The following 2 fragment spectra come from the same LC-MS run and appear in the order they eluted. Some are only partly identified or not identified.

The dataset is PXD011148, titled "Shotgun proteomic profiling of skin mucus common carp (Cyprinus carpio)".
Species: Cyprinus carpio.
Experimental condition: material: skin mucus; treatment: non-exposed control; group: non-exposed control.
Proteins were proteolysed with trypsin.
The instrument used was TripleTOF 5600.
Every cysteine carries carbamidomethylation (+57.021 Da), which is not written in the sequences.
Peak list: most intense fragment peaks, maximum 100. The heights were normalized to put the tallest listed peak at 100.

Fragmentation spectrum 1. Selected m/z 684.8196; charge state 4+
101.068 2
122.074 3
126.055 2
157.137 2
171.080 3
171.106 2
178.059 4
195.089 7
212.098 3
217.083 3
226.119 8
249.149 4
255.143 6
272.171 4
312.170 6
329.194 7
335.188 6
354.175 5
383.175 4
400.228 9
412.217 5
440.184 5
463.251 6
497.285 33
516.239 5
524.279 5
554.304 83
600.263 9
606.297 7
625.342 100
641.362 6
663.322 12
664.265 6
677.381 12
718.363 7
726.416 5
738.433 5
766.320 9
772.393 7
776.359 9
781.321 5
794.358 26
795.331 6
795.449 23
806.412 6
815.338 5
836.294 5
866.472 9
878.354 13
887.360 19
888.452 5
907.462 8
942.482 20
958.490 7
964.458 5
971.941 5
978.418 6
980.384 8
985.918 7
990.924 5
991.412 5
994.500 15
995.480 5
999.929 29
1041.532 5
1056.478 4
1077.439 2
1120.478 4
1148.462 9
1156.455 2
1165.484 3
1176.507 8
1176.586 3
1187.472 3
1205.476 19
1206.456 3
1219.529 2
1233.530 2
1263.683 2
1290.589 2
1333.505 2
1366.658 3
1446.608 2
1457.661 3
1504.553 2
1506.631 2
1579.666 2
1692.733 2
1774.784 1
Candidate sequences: unknown

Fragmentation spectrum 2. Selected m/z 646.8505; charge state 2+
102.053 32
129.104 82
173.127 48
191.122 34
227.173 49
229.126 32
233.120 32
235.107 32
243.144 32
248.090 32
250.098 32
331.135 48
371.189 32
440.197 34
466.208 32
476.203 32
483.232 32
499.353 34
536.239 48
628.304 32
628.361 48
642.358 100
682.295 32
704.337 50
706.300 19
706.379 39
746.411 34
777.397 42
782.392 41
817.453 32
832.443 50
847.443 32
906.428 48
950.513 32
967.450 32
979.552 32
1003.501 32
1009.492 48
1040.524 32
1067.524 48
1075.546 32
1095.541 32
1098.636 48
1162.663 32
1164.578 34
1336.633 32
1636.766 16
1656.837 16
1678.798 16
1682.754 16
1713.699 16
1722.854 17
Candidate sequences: unknown